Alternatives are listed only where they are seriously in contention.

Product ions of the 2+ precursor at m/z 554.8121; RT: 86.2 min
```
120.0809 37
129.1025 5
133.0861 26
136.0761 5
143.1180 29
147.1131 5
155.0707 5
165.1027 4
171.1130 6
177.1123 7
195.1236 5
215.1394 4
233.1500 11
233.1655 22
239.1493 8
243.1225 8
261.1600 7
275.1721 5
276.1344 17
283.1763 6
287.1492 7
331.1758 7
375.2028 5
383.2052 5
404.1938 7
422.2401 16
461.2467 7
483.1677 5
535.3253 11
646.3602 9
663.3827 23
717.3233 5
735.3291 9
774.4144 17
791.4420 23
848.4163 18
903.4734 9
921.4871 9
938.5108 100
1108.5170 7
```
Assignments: 120.08 imm F; 129.10 y1-H2O; 143.12 a2; 147.11 y1; 171.11 b2; 233.17 internal LF-CO; 261.16 internal LF; 275.17 y2; 276.13 internal FQ; 375.20 internal VFQ; 404.19 internal FQQ; 422.24 y3; 461.25 y7-NH3^2; 535.33 y4; 646.36 y5-NH3; 663.38 y5; 774.41 y6-NH3; 791.44 y6; 921.49 y7-NH3; 938.51 y7
Assignment: AVFQQLFQK (confidence 99%)
Modifications: none; Formula: C53H81N13O13; Mass error: +1.8 ppm; Explained intensity: 69%; Backbone bonds with an ion: 7 of 8; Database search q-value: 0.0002; Taxon: Homo sapiens; Order not fixed by the main ion series: A1-V2

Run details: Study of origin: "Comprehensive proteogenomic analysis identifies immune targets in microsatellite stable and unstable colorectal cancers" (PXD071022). Sample organism: Homo sapiens. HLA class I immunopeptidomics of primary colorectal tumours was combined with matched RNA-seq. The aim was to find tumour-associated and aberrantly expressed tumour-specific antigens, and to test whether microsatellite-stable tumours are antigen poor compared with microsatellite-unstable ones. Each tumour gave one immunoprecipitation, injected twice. Recorded for this sample: material: primary tumor tissue (colon); clinical group: colorectal adenocarcinoma; extract: HLA class I peptides (W6/32 immunoprecipitation). Protease treatment was omitted before the peptides were measured. Mass spectrometer: Orbitrap Ascend.